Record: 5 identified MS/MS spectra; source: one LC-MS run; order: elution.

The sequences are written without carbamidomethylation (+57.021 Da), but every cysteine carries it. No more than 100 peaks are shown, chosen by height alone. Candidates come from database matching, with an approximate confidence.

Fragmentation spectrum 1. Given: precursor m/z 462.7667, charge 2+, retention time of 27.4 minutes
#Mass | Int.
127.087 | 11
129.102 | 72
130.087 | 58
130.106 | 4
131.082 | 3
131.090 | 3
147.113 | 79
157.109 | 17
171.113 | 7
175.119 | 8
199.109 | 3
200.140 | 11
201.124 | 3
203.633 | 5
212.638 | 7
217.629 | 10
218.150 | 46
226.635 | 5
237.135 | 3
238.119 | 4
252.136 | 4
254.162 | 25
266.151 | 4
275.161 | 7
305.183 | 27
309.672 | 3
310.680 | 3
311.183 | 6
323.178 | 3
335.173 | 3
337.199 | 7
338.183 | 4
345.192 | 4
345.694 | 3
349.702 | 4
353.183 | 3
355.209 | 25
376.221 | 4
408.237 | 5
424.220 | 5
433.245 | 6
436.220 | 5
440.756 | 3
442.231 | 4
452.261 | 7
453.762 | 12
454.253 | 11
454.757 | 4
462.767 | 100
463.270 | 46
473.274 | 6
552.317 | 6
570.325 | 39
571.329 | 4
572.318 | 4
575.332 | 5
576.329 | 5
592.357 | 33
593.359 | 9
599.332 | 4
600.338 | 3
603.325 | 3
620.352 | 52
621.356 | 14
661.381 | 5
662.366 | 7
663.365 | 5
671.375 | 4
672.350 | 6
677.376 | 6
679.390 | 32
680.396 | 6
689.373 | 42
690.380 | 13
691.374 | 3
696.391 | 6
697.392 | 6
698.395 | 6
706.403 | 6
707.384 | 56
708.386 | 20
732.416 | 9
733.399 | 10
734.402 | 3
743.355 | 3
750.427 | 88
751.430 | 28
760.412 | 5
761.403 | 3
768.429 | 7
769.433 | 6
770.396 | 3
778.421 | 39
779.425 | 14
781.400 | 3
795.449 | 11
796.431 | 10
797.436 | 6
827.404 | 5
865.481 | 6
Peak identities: y_1-H2O 129.102, y_1-NH3 130.087, y_1-H2O isotope 130.106, y_1-NH3 isotope 131.090, y_1 147.113, int(PT-CO) 171.113, int(PT) 199.109, y_2-H2O 200.140, y_2-NH3 201.124, b_4-H2O²⁺ 217.629, y_2 218.150, b_4²⁺ 226.635, b_2 254.162, int(PPA) 266.151, b_5²⁺ 275.161, y_3 305.183, b_6²⁺ 310.680, b_3-H2O 337.199, b_3-NH3 338.183, b_7-H2O²⁺ 345.192, b_7-H2O²⁺ isotope 345.694, int(PPAS) 353.183, b_3 355.209, y_4 376.221, int(PPASA) 424.220, b_4 452.261, precursor-H2O²⁺ 453.762, precursor-NH3²⁺ 454.253, precursor-NH3²⁺ isotope 454.757, precursor²⁺ 462.767, precursor²⁺ isotope 463.270, y_5 473.274, y_6-H2O 552.317, y_6 570.325, y_6 isotope 571.329, a_6 592.357, a_6 isotope 593.359, b_6-NH3 603.325, b_6 620.352, b_6 isotope 621.356, y_7 671.375, a_7 679.390, a_7 isotope 680.396, b_7-H2O 689.373, b_7-H2O isotope 690.380, b_7 707.384, b_7 isotope 708.386, a_8 750.427, a_8 isotope 751.430, b_8-H2O 760.412, b_8-NH3 761.403, y_8 768.429, y_8 isotope 769.433, b_8 778.421, b_8 isotope 779.425
Possible peptides:
* RPTPPASAK (prob. 99%)
PTMs: none; Molecular formula: C40H69N13O12; Calculated monoisotopic mass: 923.5189 Da; Species: Homo sapiens

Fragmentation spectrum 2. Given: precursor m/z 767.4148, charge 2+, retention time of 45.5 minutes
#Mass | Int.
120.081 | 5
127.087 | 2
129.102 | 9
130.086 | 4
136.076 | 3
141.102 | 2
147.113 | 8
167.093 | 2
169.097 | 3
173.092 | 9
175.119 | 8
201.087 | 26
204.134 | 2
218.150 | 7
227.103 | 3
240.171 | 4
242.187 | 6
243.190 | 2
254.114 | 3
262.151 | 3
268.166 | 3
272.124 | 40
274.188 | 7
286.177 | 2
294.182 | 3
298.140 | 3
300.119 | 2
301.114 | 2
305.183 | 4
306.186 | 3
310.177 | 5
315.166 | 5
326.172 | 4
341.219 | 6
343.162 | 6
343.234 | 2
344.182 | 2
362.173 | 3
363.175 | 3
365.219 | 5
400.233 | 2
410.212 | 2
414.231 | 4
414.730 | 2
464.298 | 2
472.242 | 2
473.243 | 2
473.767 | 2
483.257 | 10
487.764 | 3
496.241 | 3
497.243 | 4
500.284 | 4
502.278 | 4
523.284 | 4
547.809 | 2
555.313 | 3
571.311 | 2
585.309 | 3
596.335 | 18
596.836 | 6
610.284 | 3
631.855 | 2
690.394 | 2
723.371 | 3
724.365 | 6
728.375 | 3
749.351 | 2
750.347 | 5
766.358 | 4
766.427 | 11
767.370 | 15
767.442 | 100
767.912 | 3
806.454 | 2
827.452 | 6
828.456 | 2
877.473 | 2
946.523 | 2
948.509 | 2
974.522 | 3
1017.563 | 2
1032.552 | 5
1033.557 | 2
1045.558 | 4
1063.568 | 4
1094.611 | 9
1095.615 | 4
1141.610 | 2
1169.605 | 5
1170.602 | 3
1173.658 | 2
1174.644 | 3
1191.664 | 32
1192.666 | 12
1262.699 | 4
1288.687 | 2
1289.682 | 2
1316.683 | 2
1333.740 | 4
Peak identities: immonium F 120.081, y_1-H2O 129.102, y_1-NH3 130.086, int(AP-CO) 141.102, y_1 147.113, int(AP) 169.097, a_2 173.092, b_2 201.087, y_2 218.150, int(PE) 227.103, b_3-H2O 254.114, b_3 272.124, a_4 315.166, b_4 343.162, y_3 365.219, int(PPLR) 464.298, y_4 502.278, y_9²⁺ 547.809, b_11²⁺ 585.309, y_10²⁺ 596.335, y_10²⁺ isotope 596.836, y_11²⁺ 631.855, int(PPLRPE) 690.394, y_6 728.375, b_8 806.454, b_10 1032.552, b_10 isotope 1033.557, y_9 1094.611, y_9 isotope 1095.615, a_11 1141.610, b_11 1169.605, b_11 isotope 1170.602, y_10-H2O 1173.658, y_10-NH3 1174.644, y_10 1191.664, y_10 isotope 1192.666, y_11 1262.699, a_12 1288.687, a_12 isotope 1289.682, b_12 1316.683, y_12 1333.740
Possible peptides:
* AEAAPPLRPEHFAK (prob. 99%)
PTMs: none; Molecular formula: C70H108N20O19; Calculated monoisotopic mass: 1532.8100 Da; Species: Homo sapiens

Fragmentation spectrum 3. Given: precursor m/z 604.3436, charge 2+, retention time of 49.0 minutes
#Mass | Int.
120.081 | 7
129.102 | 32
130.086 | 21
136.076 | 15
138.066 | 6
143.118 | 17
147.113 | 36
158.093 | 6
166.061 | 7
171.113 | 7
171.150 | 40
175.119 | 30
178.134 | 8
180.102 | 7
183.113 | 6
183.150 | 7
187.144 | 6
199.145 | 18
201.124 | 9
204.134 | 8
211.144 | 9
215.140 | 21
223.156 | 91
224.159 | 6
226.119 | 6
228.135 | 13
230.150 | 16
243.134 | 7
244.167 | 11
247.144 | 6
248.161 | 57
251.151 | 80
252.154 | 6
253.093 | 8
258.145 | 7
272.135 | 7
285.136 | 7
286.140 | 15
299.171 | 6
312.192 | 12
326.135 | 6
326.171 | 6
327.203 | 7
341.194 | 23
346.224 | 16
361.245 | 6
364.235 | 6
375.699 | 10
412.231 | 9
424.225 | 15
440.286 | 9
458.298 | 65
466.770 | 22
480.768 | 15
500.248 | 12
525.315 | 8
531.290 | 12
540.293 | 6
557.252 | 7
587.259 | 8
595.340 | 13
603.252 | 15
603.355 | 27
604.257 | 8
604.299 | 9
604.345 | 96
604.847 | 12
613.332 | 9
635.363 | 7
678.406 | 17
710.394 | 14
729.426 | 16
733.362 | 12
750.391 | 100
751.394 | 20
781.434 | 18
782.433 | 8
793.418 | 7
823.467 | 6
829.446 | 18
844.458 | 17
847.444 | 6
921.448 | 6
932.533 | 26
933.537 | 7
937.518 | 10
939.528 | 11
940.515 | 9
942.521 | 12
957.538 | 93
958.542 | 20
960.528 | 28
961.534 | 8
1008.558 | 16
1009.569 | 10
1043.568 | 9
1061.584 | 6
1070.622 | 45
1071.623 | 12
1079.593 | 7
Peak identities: y_1-H2O 129.102, y_1-NH3 130.086, y_1 147.113, int(PL-CO) 183.150, int(LT-CO) 187.144, int(PL) 211.144, int(LT) 215.140, a_2 223.156, a_2 isotope 224.159, y_2-H2O 230.150, y_2 248.161, b_2 251.151, b_2 isotope 252.154, int(DR) 272.135, int(PLT) 312.192, int(DPL) 326.171, b_3-H2O 346.224, y_3 361.245, b_3 364.235, b_6²⁺ 375.699, b_7²⁺ 424.225, y_4-H2O 440.286, y_4 458.298, b_8²⁺ 480.768, int(LDRD) 500.248, b_9²⁺ 531.290, precursor-H2O²⁺ 595.340, precursor²⁺ 604.345, precursor²⁺ isotope 604.847, b_5 635.363, y_6 729.426, b_6-NH3 733.362, b_6 750.391, b_6 isotope 751.394, y_7 844.458, b_7 847.444, a_8 932.533, a_8 isotope 933.537, y_8-H2O 939.528, y_8-NH3 940.515, b_8-H2O 942.521, y_8 957.538, y_8 isotope 958.542, b_8 960.528, b_8 isotope 961.534, b_9-H2O 1043.568, b_9 1061.584, y_9 1070.622, y_9 isotope 1071.623
Possible peptides:
* HLLDRDPLTK (prob. 99%)
PTMs: none; Molecular formula: C53H90N16O16; Calculated monoisotopic mass: 1206.6721 Da; Species: Homo sapiens

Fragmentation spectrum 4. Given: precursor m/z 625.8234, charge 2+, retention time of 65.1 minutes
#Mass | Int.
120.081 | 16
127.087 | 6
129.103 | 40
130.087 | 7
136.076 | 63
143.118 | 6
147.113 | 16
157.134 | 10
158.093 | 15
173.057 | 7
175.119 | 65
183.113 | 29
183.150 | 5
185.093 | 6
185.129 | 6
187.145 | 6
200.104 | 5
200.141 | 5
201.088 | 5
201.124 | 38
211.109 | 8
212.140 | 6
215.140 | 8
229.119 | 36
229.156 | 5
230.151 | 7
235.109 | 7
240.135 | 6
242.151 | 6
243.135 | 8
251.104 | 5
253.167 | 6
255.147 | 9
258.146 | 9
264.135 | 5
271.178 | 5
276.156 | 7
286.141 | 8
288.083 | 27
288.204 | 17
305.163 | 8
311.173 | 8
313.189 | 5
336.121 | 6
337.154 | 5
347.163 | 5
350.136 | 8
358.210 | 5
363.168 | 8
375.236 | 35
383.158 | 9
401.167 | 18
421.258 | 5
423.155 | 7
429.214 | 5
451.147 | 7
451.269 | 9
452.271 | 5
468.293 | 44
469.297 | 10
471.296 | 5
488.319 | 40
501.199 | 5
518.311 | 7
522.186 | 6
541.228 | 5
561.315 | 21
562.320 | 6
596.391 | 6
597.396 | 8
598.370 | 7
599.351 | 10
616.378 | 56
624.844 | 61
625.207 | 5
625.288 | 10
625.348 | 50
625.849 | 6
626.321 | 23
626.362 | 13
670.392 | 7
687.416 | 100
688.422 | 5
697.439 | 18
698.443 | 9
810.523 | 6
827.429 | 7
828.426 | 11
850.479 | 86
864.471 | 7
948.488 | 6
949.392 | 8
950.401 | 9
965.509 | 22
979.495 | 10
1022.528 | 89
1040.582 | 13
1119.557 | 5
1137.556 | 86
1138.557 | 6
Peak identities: immonium Y 136.076, y_1-NH3 158.093, int(N(deam)G) 173.057, y_1 175.119, int(AQ) 200.104, a_2 201.124, b_2-H2O 211.109, b_2 229.119, int(YA) 235.109, int(QL) 242.151, a_3 258.146, y_2-NH3 271.178, b_3 286.141, int(N(deam)GD) 288.083, y_2 288.204, int(AQL) 313.189, int(GDY) 336.121, int(DYA) 350.136, y_3-NH3 358.210, int(YAQ) 363.168, y_3 375.236, b_4-H2O 383.158, b_4 401.167, int(N(deam)GDY) 451.147, y_4-NH3 471.296, y_4 488.319, y_5-H2O 598.370, y_5-NH3 599.351, y_5 616.378, y_6-NH3 670.392, y_6 687.416, y_6 isotope 688.422, y_7 850.479, y_8-NH3 948.488, y_8 965.509, y_9 1022.528, y_10 1137.556, y_10 isotope 1138.557
Possible peptides:
* LN(deam)GDYAQLSLR (prob. 99%)
PTMs: deamidation on N2; Molecular formula: C54H87N15O19; Calculated monoisotopic mass: 1249.6303 Da; Species: Homo sapiens

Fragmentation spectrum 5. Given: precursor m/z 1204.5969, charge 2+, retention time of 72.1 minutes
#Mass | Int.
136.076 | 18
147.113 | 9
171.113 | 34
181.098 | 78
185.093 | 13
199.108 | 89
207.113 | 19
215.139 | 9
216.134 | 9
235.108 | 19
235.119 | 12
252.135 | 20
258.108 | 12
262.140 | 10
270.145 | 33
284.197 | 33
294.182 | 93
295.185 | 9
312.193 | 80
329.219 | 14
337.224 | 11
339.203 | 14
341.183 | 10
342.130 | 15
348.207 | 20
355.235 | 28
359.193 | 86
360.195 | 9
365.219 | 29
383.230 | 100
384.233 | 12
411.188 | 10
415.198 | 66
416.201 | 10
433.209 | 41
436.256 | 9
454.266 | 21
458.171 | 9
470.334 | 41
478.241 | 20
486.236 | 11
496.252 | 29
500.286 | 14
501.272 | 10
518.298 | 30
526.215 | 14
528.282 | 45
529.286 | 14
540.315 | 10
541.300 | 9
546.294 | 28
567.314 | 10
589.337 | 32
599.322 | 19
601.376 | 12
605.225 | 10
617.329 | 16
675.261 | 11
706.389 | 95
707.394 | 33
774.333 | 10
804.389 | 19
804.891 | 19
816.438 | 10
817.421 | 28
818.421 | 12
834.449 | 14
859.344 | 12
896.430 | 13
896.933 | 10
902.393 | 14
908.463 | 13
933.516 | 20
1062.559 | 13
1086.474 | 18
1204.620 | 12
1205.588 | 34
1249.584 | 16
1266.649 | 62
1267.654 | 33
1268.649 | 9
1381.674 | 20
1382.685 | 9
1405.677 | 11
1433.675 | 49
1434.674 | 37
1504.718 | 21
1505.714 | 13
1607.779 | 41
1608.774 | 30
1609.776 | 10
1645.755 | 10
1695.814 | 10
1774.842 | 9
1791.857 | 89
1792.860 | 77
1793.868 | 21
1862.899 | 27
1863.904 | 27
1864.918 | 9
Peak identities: immonium Y 136.076, y_1 147.113, int(PT-CO) 171.113, int(PT-H2O) 181.098, int(PS) 185.093, int(PT) 199.108, a_2 207.113, int(TI) 215.139, b_2 235.108, int(HP) 235.119, int(APT-H2O) 252.135, y_2 262.140, int(APT) 270.145, int(PTI-H2O) 294.182, int(PTI-H2O) isotope 295.185, int(PTI) 312.193, int(QPL) 339.203, y_3-H2O 341.183, int(PED) 342.130, y_3 359.193, y_3 isotope 360.195, int(APTI) 383.230, int(APTI) isotope 384.233, int(PSPE) 411.188, b_4-H2O 415.198, b_4-H2O isotope 416.201, b_4 433.209, y_4-H2O 478.241, y_4 496.252, a_5 518.298, int(PSPED) 526.215, b_5-H2O 528.282, b_5-H2O isotope 529.286, b_5 546.294, int(PTIAPS) 567.314, a_6 589.337, b_6-H2O 599.322, b_6 617.329, int(PEDGFE) 675.261, y_6 706.389, y_6 isotope 707.394, y_14²⁺ 804.389, y_14²⁺ isotope 804.891, y_7-H2O 816.438, y_7-NH3 817.421, y_7-NH3 isotope 818.421, y_7 834.449, y_16²⁺ 896.430, y_16²⁺ isotope 896.933, y_8 933.516, y_9 1062.559, y_11 1266.649, y_11 isotope 1267.654, y_11 2nd isotope 1268.649, y_12 1381.674, y_12 isotope 1382.685, y_14 1607.779, y_14 isotope 1608.774, y_14 2nd isotope 1609.776, y_16 1791.857, y_16 isotope 1792.860, y_16 2nd isotope 1793.868, y_17 1862.899, y_17 isotope 1863.904, y_17 2nd isotope 1864.918
Possible peptides:
* YAPTIAPSPEDGFEVQPLHPDK (prob. 99%)
PTMs: none; Molecular formula: C110H162N26O35; Calculated monoisotopic mass: 2407.1696 Da; Species: Homo sapiens

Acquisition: The origin of the sample is Homo sapiens. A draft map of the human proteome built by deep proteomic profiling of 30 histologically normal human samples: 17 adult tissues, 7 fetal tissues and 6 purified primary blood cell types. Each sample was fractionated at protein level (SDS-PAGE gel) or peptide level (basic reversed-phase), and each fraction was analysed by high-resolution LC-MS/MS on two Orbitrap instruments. Experimental condition: clinical group: histologically normal; time: fetal; material: brain; extract: basic reversed-phase peptide fractionation; method: basic reversed-phase fractionation, LTQ Orbitrap Elite; fraction: 04. The proteins were cleaved with trypsin. Frag. method: HCD.